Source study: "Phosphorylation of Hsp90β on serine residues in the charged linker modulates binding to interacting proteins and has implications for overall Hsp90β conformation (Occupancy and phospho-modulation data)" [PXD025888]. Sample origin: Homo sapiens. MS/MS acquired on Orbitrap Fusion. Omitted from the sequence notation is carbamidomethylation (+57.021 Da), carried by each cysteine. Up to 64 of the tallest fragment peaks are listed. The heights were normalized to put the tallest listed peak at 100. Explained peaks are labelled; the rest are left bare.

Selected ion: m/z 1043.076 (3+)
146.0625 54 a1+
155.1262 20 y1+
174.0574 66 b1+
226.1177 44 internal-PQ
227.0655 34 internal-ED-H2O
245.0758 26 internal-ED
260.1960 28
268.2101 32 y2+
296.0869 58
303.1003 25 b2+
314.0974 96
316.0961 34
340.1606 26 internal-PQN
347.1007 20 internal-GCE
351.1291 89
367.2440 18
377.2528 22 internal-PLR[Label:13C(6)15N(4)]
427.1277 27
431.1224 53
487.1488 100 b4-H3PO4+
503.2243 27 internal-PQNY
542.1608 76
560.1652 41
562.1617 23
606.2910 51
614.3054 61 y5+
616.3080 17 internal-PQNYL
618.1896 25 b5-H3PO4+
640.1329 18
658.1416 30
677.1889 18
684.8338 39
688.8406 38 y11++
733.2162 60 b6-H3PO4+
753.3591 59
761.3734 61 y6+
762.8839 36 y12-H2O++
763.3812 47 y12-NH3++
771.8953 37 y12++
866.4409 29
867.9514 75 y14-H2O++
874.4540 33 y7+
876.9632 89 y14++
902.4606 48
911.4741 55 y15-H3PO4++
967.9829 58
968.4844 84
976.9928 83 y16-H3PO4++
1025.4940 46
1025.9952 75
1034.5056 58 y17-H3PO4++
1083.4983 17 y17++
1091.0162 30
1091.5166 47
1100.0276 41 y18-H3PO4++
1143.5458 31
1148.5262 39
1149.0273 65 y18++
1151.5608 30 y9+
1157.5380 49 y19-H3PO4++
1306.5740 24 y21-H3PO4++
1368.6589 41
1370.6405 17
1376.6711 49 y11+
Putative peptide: [Acetyl]-MEDS[Phospho]MDMDMS[Phospho]PLR[Label:13C(6)15N(4)]PQNYLFGCELK[Label:13C(6)15N(2)] 99%
PTMs: acetylation on the N-terminus, phosphorylation on S4, phosphorylation on S10, a heavy SILAC label on R13 and a heavy SILAC label on K24
Elemental formula: C112[13C]12H195N25[15N]6O48P2S5
Calculated monoisotopic mass: 3126.2074 Da
Share of listed intensity explained: 54%
Protein's organism: Homo sapiens
Precursor neutral mass: 3126.206 Da